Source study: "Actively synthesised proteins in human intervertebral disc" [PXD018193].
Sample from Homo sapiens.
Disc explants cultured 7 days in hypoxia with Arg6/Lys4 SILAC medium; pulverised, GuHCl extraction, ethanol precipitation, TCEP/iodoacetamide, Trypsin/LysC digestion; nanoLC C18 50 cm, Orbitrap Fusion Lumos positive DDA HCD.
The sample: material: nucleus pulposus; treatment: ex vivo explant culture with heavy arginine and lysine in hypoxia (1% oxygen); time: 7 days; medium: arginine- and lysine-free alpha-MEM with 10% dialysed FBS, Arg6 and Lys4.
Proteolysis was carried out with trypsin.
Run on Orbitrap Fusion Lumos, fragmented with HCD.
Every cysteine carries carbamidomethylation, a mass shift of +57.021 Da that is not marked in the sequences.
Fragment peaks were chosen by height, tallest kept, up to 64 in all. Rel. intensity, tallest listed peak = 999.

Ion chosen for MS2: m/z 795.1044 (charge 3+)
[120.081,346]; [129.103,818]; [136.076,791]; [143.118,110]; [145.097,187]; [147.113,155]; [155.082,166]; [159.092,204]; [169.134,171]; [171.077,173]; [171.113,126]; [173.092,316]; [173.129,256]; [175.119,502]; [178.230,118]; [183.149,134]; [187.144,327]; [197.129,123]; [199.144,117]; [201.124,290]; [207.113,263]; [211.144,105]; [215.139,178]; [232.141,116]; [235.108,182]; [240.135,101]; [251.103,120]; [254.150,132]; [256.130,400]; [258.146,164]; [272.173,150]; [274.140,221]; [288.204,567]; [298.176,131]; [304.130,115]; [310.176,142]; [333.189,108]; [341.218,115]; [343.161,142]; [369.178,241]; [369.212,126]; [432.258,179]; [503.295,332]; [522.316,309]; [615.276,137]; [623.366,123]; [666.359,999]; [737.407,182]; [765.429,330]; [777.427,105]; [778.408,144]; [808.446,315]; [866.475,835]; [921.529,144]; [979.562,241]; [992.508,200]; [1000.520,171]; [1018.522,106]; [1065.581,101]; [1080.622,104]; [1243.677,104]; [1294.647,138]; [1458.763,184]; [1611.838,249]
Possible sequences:
1. TATISGLKPGVDYTITVYAVTGR, 99%
Theoretical neutral mass: 2382.2795 Da
Share of listed intensity explained: 58%
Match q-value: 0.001
Source protein: Fibronectin (FN1, P02751)
Residues: 1593-1615
Protein's organism: Homo sapiens
Measured neutral mass: 2382.291 Da
Termini: one end was not made by the enzyme
Order not shown by the fragments: T1-A2, I4-K8, P9-D12, Y13-T14
Ions assigned:
mz,ion
175.119,y1+
232.141,y2+
333.189,y3+
432.258,y4+
503.295,y5+
666.359,y6+
765.429,y7+
866.475,y8+
979.562,y9+
1243.677,y11+
1611.838,y15+
173.092,b2+
274.140,b3+
155.082,b2-H2O+
256.130,b3-H2O+
369.212,b4-H2O+
145.097,a2+
143.118,int(GL-CO)
171.113,int(GL)
173.129,int(IS-CO)
187.144,int(TI-CO)
197.129,int(TI-H2O)
201.124,int(IS)
207.113,int(YA-CO)
215.139,int(TI)
235.108,int(YA)
240.135,int(ISG-H2O)
254.150,int(PGV)
258.146,int(ISG)
369.178,int(PGVD)
136.076,Y immonium